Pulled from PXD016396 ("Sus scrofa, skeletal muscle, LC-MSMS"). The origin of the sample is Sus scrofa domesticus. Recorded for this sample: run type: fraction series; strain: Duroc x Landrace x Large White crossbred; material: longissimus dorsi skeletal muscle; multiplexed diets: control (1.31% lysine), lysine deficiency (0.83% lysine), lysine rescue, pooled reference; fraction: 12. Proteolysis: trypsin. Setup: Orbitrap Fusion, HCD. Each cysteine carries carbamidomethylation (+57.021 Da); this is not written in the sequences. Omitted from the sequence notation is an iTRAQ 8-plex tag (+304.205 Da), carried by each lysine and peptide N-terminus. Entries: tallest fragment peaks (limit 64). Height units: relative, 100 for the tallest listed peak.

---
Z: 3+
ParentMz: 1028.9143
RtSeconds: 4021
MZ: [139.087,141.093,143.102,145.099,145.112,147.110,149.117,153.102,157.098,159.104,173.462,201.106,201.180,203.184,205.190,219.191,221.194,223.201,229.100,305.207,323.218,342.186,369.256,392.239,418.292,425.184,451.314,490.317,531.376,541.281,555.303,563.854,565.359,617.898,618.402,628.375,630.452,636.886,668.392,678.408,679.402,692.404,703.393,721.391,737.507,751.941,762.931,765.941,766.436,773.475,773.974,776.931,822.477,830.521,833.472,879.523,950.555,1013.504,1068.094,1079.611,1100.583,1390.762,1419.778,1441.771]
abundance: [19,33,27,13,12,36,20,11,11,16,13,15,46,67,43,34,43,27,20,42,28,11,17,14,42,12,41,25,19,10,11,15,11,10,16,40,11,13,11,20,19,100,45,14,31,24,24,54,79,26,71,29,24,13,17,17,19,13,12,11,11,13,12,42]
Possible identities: not identified
Precursor neutral mass: 3083.721 Da